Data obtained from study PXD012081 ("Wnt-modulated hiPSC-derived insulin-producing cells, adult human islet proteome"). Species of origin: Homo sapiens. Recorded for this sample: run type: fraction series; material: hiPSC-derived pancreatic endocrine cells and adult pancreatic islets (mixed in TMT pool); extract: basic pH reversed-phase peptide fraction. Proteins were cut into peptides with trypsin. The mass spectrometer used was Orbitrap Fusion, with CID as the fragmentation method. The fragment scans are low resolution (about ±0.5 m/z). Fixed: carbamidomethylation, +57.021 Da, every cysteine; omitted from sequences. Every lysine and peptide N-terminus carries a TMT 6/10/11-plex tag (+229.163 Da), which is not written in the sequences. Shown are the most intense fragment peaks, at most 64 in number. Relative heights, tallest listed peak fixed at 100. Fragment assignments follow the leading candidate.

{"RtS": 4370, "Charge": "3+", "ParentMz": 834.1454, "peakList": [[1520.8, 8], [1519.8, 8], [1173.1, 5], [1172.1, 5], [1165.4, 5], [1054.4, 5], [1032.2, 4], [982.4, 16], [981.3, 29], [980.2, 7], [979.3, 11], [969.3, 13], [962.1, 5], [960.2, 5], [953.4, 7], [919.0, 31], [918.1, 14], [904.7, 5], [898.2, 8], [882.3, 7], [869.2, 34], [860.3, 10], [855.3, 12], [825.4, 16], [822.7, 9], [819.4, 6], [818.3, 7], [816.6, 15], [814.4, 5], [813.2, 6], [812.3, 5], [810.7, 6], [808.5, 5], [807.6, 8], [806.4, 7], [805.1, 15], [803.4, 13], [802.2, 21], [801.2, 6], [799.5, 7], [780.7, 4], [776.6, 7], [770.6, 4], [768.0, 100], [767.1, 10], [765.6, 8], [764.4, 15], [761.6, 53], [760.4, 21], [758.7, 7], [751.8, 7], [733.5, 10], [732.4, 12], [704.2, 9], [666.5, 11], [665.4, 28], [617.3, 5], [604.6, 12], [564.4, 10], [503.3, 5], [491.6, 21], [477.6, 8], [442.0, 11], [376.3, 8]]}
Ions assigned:
376.3: y1
564.4: y3
665.4: y4
764.4: y5
979.3: y7
1519.8: y12
760.4: y12^2+
882.3: b7
442.0: b7^2+
981.3: b8
491.6: b8^2+
604.6: b10^2+
704.2: b12^2+
761.6: b13^2+
805.1: b14^2+
869.2: b15^2+
969.3: b17^2+
860.3: b15-NH3^2+ or b15-H2O^2+
666.5: y4 iso1
980.2: y7 iso1
982.4: b8 iso1
1520.8: y12 iso1
First choice: RLGAAALVPEAQDSQVTSTK - very strong
Molecular formula: C102[13C]8H188N28[15N]2O35
Calculated mass: 2499.4062 Da
Mass error: +3.2 ppm
Explained intensity: 45%
Cleavages seen: 10 of 19
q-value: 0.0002
Protein's organism: Homo sapiens
Precursor neutral mass: 2499.414 Da
Residues the ladder does not order: R1-L7, P9-E10, A11-Q12, S18-T19